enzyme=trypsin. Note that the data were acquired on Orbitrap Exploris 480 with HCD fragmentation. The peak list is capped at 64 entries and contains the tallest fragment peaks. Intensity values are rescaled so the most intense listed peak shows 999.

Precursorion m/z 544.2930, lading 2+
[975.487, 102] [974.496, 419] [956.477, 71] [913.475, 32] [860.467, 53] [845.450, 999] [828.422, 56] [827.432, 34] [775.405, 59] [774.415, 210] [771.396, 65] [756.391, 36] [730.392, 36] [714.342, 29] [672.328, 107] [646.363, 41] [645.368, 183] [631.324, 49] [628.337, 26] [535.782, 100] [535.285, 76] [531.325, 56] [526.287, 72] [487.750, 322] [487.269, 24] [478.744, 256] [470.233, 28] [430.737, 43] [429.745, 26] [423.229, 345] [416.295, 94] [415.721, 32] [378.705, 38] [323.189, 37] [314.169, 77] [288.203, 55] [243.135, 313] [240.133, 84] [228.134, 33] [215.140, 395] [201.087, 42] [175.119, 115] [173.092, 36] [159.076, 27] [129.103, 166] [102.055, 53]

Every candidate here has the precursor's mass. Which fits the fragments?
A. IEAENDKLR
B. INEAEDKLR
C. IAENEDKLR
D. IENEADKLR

A, namely IEAENDKLR. b and y ions with a match: 14 for A, 8 for B, 9 for C and 10 for D.

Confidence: 0.99
Ion assignments:
175.119  y1
288.203  y2
416.295  y3
531.325  y4
645.368  y5
323.189  y5²⁺
774.415  y6
845.450  y7
423.229  y7²⁺
974.496  y8
487.750  y8²⁺
243.135  b2
314.169  b3
913.475  b8
628.337  y5-NH3
756.391  y6-H2O
378.705  y6-H2O²⁺
827.432  y7-H2O
828.422  y7-NH3
956.477  y8-H2O
478.744  y8-H2O²⁺
215.140  a2
535.285  precursor-H2O²⁺
535.782  precursor-NH3²⁺
173.092  internal EA-CO
201.087  internal EA
102.055  imm(E)